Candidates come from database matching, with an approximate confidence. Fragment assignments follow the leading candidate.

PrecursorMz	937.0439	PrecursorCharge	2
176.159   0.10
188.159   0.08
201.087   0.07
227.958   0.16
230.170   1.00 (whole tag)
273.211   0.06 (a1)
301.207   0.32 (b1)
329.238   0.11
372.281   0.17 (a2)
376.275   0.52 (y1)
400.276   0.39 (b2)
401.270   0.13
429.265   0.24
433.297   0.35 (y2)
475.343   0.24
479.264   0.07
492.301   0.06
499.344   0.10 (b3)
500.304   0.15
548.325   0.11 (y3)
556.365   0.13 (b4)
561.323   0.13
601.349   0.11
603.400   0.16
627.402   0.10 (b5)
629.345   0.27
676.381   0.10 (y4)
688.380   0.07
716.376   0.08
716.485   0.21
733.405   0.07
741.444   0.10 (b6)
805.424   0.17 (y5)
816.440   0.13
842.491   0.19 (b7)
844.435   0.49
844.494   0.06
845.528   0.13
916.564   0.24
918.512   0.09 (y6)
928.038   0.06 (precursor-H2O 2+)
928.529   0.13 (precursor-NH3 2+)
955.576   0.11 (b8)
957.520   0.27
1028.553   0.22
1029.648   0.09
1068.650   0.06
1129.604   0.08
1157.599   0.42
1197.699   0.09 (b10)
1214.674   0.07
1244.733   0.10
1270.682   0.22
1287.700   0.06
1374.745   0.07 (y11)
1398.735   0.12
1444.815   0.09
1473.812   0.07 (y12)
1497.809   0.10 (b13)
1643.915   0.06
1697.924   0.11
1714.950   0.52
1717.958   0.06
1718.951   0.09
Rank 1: (tmt)-AVVGANTIIEQDGK(tmt)
Chance of being right: 99%
Chemical formula: C76[13C]8H143N19[15N]2O26
Calculated monoisotopic mass: 1872.0722 Da
Backbone bonds with an ion: 13 of 13
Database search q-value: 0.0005
Protein: Protein peanut (pnut, P40797)
Residues: 342-355
Precursor neutral mass: 1872.073 Da
Specificity: one end was not made by the enzyme

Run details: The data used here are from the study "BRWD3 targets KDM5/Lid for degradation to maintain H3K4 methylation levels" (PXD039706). The sample was obtained from Drosophila melanogaster. Conditions of this sample: material: embryos; time: 18-24 h after egg laying; extract: anti-HA immunoprecipitation; mixed conditions: BRWD3-HA IP and Oregon-R control IP, 3 replicates each. Proteolysis: trypsin. Data were collected with HCD fragmentation on Orbitrap Fusion.